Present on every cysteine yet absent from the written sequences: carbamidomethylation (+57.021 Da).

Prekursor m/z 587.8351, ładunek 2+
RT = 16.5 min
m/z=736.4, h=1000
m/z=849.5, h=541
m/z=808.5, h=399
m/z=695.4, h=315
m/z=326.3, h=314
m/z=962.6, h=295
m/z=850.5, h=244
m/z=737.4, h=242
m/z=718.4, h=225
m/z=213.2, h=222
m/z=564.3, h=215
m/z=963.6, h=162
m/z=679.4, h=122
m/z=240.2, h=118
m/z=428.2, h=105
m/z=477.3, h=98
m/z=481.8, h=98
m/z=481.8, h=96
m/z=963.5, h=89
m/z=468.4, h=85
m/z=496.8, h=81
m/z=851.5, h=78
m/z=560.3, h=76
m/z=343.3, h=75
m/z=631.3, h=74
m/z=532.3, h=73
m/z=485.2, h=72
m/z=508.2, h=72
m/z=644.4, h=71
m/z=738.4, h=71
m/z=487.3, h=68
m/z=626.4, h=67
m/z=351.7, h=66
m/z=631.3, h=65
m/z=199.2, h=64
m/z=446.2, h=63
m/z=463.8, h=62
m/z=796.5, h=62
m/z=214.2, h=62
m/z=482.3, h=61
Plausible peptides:
1) LVLLGDSSVGKS - 0.99
Chemical formula: C51H91N13O18
Mass error: -4.1 ppm
Share of listed intensity explained: 60%
Backbone bonds with an ion: 6 of 11
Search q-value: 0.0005
Protein: GTP-binding protein YPT52 (YPT52, P36018)
Taxon: Saccharomyces cerevisiae
Precursor neutral mass: 1173.656 Da
Labelled peaks: {"b2": 213.2, "b3": 326.3, "a5": 468.4, "y5": 477.3, "y10 2+": 481.8, "y6": 564.3, "y7": 679.4, "y8-H2O": 718.4, "y8": 736.4, "y8 13C": 737.4, "y9": 849.5, "y9 13C": 850.5, "y10": 962.6, "y10 13C": 963.5}

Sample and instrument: The sample analysed here came from Saccharomyces cerevisiae. Conditions of this sample: strain: BY4741; material: isolated vacuoles; genotype: vps35 deletion; time: stationary phase. The enzyme used for digestion was trypsin. The fragment scans are low resolution (about ±0.5 m/z).